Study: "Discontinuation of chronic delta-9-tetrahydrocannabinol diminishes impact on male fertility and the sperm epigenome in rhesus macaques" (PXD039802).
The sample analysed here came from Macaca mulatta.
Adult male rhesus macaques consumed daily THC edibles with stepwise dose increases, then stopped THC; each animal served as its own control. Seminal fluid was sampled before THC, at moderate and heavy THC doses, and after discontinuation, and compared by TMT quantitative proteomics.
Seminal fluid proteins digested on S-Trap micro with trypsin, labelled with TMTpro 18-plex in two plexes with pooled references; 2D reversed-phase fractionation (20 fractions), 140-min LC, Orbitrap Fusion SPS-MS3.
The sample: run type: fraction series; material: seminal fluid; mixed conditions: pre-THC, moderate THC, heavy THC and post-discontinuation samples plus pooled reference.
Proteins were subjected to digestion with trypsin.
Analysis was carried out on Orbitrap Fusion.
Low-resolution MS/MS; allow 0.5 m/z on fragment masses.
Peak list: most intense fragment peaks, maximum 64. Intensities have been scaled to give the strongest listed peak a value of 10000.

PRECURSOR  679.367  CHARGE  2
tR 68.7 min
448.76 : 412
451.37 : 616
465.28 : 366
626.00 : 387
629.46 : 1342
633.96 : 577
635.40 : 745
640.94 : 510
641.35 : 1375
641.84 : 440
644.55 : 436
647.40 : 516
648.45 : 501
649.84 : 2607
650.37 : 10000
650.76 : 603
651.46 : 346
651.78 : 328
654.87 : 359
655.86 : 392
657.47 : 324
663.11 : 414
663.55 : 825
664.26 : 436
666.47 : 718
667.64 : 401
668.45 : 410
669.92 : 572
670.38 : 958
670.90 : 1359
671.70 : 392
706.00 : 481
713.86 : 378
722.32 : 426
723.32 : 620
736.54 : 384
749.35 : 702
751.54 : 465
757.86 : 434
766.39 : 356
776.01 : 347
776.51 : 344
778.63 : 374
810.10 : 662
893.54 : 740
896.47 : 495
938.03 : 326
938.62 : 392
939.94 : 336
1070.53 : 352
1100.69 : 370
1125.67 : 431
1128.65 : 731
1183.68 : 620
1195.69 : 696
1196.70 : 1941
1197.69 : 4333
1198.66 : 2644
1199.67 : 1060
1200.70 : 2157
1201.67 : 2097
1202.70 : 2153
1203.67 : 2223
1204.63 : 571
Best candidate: (tmtpro)-C(cam)GINFSSLR
Conf.: 0.90
Elemental formula: C52[13C]7H97N15[15N]2O17S; Explained intensity: 8%; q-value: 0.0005; Protein: Solute carrier family 15 member 2 (SLC15A2, Q6WFZ7); Position in protein: 370-378; Taxon: Macaca mulatta; Residues the ladder does not order: G2-I3
Fragment assignments:
465.28,b_1
635.40,b_3
670.38,prec-H2O++
749.35,b_4
893.54,y_8
896.47,b_5
1070.53,b_7
1183.68,b_8